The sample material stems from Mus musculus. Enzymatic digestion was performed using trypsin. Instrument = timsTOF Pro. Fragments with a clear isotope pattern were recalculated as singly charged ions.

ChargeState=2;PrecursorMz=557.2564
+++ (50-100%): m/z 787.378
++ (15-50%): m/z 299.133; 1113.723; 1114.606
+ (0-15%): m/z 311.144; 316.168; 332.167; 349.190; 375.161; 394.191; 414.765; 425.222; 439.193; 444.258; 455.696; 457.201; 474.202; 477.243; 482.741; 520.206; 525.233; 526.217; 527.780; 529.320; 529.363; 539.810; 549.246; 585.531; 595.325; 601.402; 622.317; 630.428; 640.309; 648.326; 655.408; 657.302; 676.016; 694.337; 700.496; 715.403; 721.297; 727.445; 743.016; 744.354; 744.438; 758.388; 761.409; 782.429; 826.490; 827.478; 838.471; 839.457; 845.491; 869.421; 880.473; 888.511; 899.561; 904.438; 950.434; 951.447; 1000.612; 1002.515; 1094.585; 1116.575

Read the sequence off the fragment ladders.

Precursor neutral mass is 1112.498 Da (m/z 557.2564, charge state 2+).

The y-ion series, read from the C-terminus, with a start of 19.018 (water plus a proton):
y(n) 349.190: +330.172 = a gap, not read here
y(n) 477.243: +128.053 = Q
y(n) 640.309: +163.066 = Y
y(n) 787.378: +147.069 = F
y(n) 950.434: +163.056 = Y
MH+ minus the last y ion: 163.07 = Y

Together the steps give YYFYQ{330.172}, with each open stretch written as its mass.

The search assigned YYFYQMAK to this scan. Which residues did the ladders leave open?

330.172 = MAK (calculated 330.173)
Peptide mass: 1112.500 Da (calculated).

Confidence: 0.99
Assigned peaks: 349.190 -> y3, 477.243 -> y4, 640.309 -> y5, 787.378 -> y6, 394.191 -> y6²⁺, 950.434 -> y7, 474.202 -> b3, 332.167 -> y3-NH3, 299.133 -> a2, 439.193 -> internal FYQ